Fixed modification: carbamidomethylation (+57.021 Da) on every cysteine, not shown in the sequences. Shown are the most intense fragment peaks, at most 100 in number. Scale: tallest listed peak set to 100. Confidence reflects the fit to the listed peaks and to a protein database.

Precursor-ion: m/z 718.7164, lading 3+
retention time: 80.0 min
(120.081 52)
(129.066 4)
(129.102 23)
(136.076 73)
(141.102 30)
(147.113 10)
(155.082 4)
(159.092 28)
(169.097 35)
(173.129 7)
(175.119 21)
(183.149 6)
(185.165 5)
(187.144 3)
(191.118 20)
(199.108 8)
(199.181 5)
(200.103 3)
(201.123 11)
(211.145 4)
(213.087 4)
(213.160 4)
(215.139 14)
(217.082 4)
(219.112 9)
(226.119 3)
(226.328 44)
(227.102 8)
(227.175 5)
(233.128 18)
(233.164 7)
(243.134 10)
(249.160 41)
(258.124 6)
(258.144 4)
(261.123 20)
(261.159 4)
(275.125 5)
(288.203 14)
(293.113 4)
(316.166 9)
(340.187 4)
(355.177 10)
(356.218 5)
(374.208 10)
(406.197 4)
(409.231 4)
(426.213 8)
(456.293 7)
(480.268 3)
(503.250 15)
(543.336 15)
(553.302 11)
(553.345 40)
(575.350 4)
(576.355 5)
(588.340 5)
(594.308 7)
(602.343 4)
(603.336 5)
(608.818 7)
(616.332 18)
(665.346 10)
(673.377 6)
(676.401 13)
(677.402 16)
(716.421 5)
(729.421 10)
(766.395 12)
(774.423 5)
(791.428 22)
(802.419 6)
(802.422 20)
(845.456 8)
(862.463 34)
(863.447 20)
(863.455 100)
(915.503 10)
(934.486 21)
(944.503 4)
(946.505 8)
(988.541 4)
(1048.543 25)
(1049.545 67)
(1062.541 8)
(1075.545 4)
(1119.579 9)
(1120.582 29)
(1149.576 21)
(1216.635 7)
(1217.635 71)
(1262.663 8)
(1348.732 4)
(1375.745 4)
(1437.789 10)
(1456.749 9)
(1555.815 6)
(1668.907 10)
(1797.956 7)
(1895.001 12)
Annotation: y1 +R = 175.119, y3 +HP = 409.231, y4 +A = 480.268, y5 +N = 594.308, y6 +A = 665.346, y7 +T = 766.395, y8 +P = 863.447, y9 +A = 934.486, y10 +Q = 1062.541, y11 +S = 1149.576, y12 +L = 1262.663, y13 +L = 1375.745, b3 +YLP = 374.208, a2 = 249.160, imm(Y) = 136.076
Top hit: YLPYLELLSQAPTANAHPR
Match confidence: firm, 98%
Other possibilities: nothing close
Mods: none | Explained intensity: 19% | Bonds covered: 13 of 18 | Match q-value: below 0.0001 | Protein: Receptor-type tyrosine-protein phosphatase N2 (Ptprn2, Q63475) | Taxon: Rattus norvegicus | Observed mass: 2153.127 Da
Further peaks fit a co-eluting peptide: HHITIAEIYETELVDIEK, 3+, precursor 718.38. Ions: y1 = 147.113, b2 = 275.125, b5 = 602.343, y5 = 603.336, b6 = 673.377, y6 = 716.421, b7 = 802.419, y7 = 845.456, b8 = 915.503, y8 = 946.505, y9 = 1075.545

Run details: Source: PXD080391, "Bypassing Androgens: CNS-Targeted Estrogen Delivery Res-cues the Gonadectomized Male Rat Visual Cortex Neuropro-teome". The sample was prepared from Rattus norvegicus. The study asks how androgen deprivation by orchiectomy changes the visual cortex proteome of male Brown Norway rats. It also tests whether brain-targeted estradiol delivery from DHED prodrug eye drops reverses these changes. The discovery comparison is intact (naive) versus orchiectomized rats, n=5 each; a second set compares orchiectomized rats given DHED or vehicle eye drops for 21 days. Conditions of this sample: strain: Brown Norway; material: visual cortex. The digestion used trypsin. What were the spectra measured on? Orbitrap Exploris 480.